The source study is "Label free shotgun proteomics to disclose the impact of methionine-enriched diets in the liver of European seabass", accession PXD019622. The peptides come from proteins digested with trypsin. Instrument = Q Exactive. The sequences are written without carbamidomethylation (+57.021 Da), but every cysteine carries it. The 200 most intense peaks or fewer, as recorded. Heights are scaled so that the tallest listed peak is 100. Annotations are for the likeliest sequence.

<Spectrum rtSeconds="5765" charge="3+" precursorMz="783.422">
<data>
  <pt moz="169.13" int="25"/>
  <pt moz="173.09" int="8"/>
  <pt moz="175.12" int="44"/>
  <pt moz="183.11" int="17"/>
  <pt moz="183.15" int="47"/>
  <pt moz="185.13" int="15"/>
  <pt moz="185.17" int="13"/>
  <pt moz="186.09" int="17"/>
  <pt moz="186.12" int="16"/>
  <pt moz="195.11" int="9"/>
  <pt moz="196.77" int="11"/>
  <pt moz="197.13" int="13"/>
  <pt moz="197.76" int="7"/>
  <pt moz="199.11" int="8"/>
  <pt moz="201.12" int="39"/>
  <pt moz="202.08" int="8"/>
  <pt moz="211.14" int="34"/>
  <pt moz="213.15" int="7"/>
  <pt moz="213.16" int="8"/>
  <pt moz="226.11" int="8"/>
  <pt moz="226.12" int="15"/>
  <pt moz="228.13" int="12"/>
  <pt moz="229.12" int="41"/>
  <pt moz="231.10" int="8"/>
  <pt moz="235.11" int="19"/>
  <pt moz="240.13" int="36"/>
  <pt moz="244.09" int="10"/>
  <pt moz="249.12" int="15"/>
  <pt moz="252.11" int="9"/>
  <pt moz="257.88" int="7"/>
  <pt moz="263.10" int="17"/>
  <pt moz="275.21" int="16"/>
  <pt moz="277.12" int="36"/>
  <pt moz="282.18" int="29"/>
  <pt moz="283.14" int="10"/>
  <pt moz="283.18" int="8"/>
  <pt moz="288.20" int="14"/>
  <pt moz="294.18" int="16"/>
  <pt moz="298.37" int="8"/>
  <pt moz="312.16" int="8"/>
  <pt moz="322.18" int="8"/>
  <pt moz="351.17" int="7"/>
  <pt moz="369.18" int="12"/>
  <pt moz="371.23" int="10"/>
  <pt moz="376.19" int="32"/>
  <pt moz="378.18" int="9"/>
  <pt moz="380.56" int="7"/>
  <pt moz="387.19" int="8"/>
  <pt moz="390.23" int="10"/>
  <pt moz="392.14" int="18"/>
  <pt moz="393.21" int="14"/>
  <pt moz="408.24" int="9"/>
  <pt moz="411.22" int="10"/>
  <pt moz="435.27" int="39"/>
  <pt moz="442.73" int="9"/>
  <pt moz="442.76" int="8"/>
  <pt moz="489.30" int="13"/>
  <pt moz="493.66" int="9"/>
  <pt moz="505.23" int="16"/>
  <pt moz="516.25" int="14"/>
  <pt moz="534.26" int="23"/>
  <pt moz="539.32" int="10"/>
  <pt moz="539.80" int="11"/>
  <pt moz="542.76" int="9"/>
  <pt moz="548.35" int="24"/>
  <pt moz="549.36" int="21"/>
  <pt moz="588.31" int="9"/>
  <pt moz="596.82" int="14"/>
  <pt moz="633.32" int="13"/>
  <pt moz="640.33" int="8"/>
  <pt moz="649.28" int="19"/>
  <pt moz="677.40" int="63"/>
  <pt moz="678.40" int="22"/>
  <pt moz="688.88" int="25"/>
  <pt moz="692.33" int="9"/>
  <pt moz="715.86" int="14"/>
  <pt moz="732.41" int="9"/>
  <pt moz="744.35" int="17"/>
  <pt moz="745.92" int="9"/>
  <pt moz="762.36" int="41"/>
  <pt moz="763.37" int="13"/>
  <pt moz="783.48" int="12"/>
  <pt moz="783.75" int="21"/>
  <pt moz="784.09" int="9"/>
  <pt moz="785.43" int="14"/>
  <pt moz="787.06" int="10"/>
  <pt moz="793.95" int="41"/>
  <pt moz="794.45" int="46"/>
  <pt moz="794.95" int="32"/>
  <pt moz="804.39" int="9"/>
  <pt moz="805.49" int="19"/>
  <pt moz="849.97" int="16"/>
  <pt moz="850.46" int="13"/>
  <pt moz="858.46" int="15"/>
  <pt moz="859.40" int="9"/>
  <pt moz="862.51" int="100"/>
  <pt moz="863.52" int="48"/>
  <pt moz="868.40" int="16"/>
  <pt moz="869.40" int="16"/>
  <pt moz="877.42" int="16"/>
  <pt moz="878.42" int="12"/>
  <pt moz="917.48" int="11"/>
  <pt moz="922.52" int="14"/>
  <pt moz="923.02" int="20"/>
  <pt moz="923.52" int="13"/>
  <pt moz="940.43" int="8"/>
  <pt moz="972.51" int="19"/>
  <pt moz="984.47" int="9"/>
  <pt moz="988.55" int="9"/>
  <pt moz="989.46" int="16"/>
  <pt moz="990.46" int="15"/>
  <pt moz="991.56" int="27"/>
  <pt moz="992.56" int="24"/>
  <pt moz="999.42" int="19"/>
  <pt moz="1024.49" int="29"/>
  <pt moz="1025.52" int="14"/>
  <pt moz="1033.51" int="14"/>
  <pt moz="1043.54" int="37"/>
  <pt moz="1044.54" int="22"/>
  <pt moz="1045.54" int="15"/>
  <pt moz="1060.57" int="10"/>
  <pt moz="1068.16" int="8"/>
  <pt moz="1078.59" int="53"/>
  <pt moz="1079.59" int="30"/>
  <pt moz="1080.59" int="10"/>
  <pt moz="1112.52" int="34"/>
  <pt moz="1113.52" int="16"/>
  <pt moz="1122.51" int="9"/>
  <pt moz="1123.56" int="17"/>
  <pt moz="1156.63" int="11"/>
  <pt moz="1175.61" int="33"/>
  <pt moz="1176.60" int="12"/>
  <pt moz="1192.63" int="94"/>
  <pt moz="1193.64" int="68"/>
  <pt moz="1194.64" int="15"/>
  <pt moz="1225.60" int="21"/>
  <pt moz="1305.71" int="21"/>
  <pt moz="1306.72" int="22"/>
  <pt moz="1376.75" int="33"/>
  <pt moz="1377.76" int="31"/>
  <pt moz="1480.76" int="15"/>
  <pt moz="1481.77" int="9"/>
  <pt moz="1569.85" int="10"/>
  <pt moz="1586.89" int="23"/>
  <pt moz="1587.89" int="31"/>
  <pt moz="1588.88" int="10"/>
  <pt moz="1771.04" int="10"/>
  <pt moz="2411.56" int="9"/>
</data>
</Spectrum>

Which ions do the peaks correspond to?
y1 = 175.12, internal PI-CO = 183.15, internal IA = 185.13, internal GK = 186.12, a2 = 201.12, internal NS = 202.08, internal PI = 211.14, internal IN = 228.13, b2 = 229.12, internal DF-CO = 235.11, internal FE-CO = 249.12, internal DF = 263.10, internal FE = 277.12, internal PIA = 282.18, internal PIA+i = 283.18, y2 = 288.20, internal EKE-H2O = 369.18, internal KEI = 371.23, b3 = 376.19, internal EKE = 387.19, internal DFE = 392.14, internal EPIA = 411.22, y3 = 435.27, b4 = 505.23, internal FEKE = 534.26, y9²⁺ = 539.80, y4 = 548.35, y10-NH3²⁺ = 588.31, y10²⁺ = 596.82, b5 = 633.32, y5 = 677.40, y5+i = 678.40, y12²⁺ = 688.88, b6-H2O = 744.35, b6 = 762.36, b6+i = 763.37, y14-NH3²⁺ = 785.43, y14²⁺ = 793.95, y14²⁺+i = 794.45, y14²⁺+2i = 794.95, y6 = 805.49, y15-NH3²⁺ = 849.97, y15-NH3²⁺+i = 850.46, y15²⁺ = 858.46, y7 = 862.51, y7+i = 863.52, y16²⁺ = 922.52, y16²⁺+i = 923.02, y16²⁺+2i = 923.52, b8 = 972.51, y8 = 991.56, y8+i = 992.56, b9-H2O = 1025.52, b9 = 1043.54, b9+i = 1044.54, b9+2i = 1045.54, y18²⁺ = 1060.57, y9 = 1078.59, y9+i = 1079.59, y9+2i = 1080.59, b10 = 1156.63, y10-NH3 = 1175.61, y10-NH3+i = 1176.60, y10 = 1192.63, y10+i = 1193.64, y10+2i = 1194.64, y11 = 1305.71, y11+i = 1306.72, y12 = 1376.75, y12+i = 1377.76, y14-NH3 = 1569.85, y14 = 1586.89, y14+i = 1587.89

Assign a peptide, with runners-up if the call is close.
IDFEKEPIAINSEGKEIFLR (99%)

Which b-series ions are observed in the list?
b2, b3, b4, b5, b6, b8, b9 and b10.

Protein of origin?
Cytoplasmic aconitate hydratase (A0A8C4E7S4), residues 584 to 603; it is shared, with other genes numbering 3.